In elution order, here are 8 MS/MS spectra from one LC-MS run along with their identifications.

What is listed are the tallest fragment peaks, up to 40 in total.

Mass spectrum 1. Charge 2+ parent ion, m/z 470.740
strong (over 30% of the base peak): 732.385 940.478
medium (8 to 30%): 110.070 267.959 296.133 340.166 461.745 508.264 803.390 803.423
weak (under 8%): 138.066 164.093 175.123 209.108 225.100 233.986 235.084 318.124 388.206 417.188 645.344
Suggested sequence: HASHGYIR
Probability correct: 90%
Bonds covered: 3 of 7; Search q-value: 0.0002
Peak annotations: {"y5": 645.344, "y6": 732.385, "y7": 803.423, "b3": 296.133, "precursor": 940.478, "imm H": 110.070}

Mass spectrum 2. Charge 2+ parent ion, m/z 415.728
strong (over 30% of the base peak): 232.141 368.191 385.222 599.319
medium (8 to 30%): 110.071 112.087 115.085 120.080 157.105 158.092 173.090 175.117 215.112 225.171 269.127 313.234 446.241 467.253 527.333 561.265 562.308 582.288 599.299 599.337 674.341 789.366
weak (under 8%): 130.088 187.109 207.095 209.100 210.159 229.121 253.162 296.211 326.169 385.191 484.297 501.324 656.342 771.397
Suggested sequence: RLDVDGR
Probability correct: 99%
Bonds covered: 6 of 6; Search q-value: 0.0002
Peak annotations: {"y1": 175.117, "y2": 232.141, "y4": 446.241, "y5": 561.265, "y6": 674.341, "b3": 385.222, "b4": 484.297, "b5": 599.319, "b6": 656.342, "y1-NH3": 158.092, "y2-NH3": 215.112, "b2-NH3": 253.162, "b3-NH3": 368.191, "b4-NH3": 467.253, "b5-NH3": 582.288, "int LD": 229.121, "imm R-NH3": 112.087}

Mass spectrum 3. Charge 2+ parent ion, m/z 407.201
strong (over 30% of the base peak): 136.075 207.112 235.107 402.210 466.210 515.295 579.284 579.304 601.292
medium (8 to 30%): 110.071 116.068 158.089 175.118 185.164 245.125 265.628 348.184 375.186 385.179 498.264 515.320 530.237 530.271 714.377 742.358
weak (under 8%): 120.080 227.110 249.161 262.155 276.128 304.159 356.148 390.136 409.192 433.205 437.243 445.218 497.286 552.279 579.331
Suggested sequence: AYLGM[+15.9949]SR
Probability correct: 99%
Bonds covered: 6 of 6; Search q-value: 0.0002
Peak annotations: {"y1": 175.118, "y2": 262.155, "y3": 409.192, "y4": 466.210, "y5": 579.284, "y6": 742.358, "b2": 235.107, "y1-NH3": 158.089, "y2-NH3": 245.125, "y4-CH4SO": 402.210, "y5-CH4SO": 515.295, "a2": 207.112, "imm Y": 136.075}

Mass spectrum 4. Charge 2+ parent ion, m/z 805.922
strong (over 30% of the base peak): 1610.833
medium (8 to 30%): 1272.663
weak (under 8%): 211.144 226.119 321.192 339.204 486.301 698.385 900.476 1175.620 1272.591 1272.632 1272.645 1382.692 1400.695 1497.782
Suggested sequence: LPQPSSTTTPDLTPR
Probability correct: 90%
Bonds covered: 6 of 14; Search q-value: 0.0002
Peak annotations: {"y4": 486.301, "y6": 698.385, "y8": 900.476, "y12": 1272.645, "y13": 1400.695, "y14": 1497.782, "b2": 211.144, "b3": 339.204, "y13-H2O": 1382.692, "b3-H2O": 321.192, "precursor": 1610.833}

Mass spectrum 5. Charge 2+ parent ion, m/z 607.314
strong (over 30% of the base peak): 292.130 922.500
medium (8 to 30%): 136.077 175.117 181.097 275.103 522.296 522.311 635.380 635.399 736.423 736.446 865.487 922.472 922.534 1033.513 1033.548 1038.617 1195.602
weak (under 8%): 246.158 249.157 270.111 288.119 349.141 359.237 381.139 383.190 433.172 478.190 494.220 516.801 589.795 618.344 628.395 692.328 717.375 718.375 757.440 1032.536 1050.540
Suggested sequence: YQGETIYLAR
Probability correct: 99%
Bonds covered: 9 of 9; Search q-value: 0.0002
Peak annotations: {"y1": 175.117, "y2": 246.158, "y3": 359.237, "y4": 522.296, "y5": 635.380, "y6": 736.446, "y7": 865.487, "y8": 922.500, "y9": 1050.540, "b2": 292.130, "b4": 478.190, "b6": 692.328, "y9-H2O": 1032.536, "y9-NH3": 1033.548, "b2-NH3": 275.103, "int GET": 288.119, "imm Y": 136.077}

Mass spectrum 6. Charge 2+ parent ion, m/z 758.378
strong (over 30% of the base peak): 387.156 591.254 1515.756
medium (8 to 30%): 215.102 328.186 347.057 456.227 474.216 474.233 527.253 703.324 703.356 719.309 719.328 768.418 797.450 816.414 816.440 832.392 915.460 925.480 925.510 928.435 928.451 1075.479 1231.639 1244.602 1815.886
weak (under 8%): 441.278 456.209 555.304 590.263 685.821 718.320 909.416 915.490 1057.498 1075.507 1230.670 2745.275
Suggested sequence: DVLINELQPGM[+15.9949]DR
Probability correct: 99%
Bonds covered: 7 of 12; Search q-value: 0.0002
Peak annotations: {"y5": 591.254, "y6": 719.309, "y7": 832.392, "y9": 1075.479, "b2": 215.102, "b3": 328.186, "b4": 441.278, "b5": 555.304, "b7": 797.450, "b8": 925.510, "y5-CH4SO": 527.253}

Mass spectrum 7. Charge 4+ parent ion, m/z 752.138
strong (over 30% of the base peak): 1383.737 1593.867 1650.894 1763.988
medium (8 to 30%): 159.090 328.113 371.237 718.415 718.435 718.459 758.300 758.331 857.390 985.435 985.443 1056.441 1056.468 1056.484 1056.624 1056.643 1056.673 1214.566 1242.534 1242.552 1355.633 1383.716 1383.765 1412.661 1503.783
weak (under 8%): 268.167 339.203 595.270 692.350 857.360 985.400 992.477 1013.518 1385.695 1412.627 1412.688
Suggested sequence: HM[+15.9949]LTDSGVQAWLGPLPDDPAGLPHIPVR
Probability correct: 90%
Bonds covered: 11 of 27; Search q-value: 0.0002
Peak annotations: {"y3": 371.237, "y6": 718.435, "y10": 1056.624, "y13": 1383.737, "y15": 1593.867, "y16": 1650.894, "y17": 1763.988, "b7": 758.300, "b8": 857.390, "b9": 985.443, "b10": 1056.484, "b11": 1242.552, "b12": 1355.633, "b13": 1412.661, "b10-CH4SO": 992.477, "a11": 1214.566, "int LGP": 268.167, "int PDD": 328.113, "int PAGL": 339.203, "imm W": 159.090}

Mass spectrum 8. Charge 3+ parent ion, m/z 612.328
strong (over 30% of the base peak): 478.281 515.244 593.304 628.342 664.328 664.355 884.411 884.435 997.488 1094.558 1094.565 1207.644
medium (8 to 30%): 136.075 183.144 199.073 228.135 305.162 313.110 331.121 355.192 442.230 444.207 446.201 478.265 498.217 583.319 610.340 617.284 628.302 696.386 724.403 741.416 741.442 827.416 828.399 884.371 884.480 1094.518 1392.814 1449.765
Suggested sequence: DTNLALLPIGYADGVFR
Probability correct: 99%
Bonds covered: 10 of 16; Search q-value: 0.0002
Peak annotations: {"y4": 478.281, "y5": 593.304, "y6": 664.328, "y7": 827.416, "y8": 884.435, "y10": 1094.565, "y11": 1207.644, "y13(2+)": 696.386, "b3": 331.121, "b4": 444.207, "b5": 515.244, "b6": 628.342, "b7": 741.416, "y2-NH3": 305.162, "b2-H2O": 199.073, "b3-H2O": 313.110, "b5-NH3": 498.217, "int NL": 228.135, "imm Y": 136.075}

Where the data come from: Sauton medium cultures; culture filtrate and cell lysate separated by SDS-PAGE; 40 and 60 kDa bands excised, reduced, alkylated, in-gel trypsin digestion; nanoLC on TripleTOF 5600+ in data-dependent mode. The sample: organism: Mycobacterium bovis BCG; medium: Sauton medium; extract: SDS-PAGE gel band, in-gel trypsin digest. Cleavage enzyme: trypsin. What were the spectra measured on? TripleTOF 5600.